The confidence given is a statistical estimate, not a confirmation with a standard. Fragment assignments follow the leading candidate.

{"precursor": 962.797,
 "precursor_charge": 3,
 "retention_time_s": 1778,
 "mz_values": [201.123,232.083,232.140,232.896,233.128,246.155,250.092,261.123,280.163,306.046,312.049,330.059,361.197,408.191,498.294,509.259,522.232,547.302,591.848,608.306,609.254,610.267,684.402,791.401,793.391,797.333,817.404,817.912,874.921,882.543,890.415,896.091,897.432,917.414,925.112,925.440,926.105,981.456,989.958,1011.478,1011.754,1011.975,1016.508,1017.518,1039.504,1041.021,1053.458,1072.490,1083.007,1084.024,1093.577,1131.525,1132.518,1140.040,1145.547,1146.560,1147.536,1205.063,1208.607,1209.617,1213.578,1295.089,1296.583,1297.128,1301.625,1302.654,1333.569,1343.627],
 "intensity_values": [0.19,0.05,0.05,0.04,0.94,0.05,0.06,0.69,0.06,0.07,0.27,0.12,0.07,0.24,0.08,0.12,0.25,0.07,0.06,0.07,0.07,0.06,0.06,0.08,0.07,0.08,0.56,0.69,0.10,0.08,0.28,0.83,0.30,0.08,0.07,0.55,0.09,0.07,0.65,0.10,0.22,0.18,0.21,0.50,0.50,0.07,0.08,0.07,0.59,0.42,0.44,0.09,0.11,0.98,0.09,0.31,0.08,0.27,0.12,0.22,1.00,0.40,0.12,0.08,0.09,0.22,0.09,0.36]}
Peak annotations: 232.140 [y2 +GR]; 547.302 [y5 +AMI]; 1093.577 [y10]; 1208.607 [y11 +D]; 817.404 [y15 2+]; 874.921 [y16 2+ +D]; 925.440 [y17 2+ +T]; 989.958 [y18 2+ +E]; 1039.504 [y19 2+ +V]; 1083.007 [y20 2+ +S]; 1140.040 [y21 2+ +N]; 1213.578 [y22 2+ +F]; 1295.089 [y23 2+ +Y]; 1343.627 [y24 2+ +P]; 896.091 [y24 3+]; 201.123 [b2 +LS]; 608.306 [b5 +PYF]; 981.456 [y18-NH3 2+]; 1131.525 [y21-NH3 2+]; 1205.063 [y22-NH3 2+]; 280.163 [b3-H2O]; 233.128 [int PY-CO]; 261.123 [int PY]; 408.191 [int PYF]; 522.232 [int PYFN]; 817.912 [y15 2+ isotope]
First choice: LSPYFNSVETDGRPDDFGQTLAMIGR, probability 0.99
Modifications: none | Formula: C126H192N34O42S | Calculated monoisotopic mass: 2885.3654 Da | Matched intensity: 66% | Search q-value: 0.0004 | From protein: ADP-heptose--LPS heptosyltransferase (CCNA_01103, A0A0H3C7B3) | Position in protein: 52-77 | Organism: Caulobacter vibrioides | Measured neutral mass: 2885.369 Da

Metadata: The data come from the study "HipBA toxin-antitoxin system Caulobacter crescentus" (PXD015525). Species sampled: Caulobacter vibrioides NA1000. Cells lysed by pressure disruption, TCA/acetone protein precipitation, Lys-C/trypsin digestion, SCX fractionation, Fe-IMAC phosphopeptide enrichment; nano-LC C18 reversed phase, Q Exactive data-dependent MS/MS, positive mode. Conditions of this sample: strain: NA1000; material: cells; genotype: wild type; time: exponential phase; medium: PYE; extract: SCX fraction, IMAC phosphopeptide enrichment. The digestion used trypsin. Instrument used: Q Exactive. Fragmentation used: HCD.